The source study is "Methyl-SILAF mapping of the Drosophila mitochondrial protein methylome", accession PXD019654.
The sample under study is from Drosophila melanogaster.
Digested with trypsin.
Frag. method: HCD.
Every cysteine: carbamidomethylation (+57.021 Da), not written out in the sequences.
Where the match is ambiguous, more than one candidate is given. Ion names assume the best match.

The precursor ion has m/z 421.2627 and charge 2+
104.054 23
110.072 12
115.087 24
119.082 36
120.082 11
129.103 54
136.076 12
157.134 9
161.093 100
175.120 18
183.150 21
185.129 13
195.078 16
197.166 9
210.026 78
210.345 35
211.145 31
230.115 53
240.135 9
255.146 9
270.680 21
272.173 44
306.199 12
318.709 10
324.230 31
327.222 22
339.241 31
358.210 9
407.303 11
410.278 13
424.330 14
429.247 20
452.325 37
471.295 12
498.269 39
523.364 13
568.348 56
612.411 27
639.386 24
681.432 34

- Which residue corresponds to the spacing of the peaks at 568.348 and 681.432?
  The distance between the peaks is 113.084, which fits the residue mass of leucine or isoleucine (L/I), 113.084.

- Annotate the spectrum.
  * 161.093 = y2
* 568.348 = b5
* 230.115 = b2
* 452.325 = int(KPII)
* 681.432 = b6
* 339.241 = int(KPI)
* 324.230 = int(PII)
* 612.411 = y6
* 358.210 = b3

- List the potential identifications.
  TQKPIIAA
Certainty: fairly confident

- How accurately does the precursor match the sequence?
  +4.7 ppm, based on a calculated m/z of 421.2607.

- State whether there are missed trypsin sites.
  No.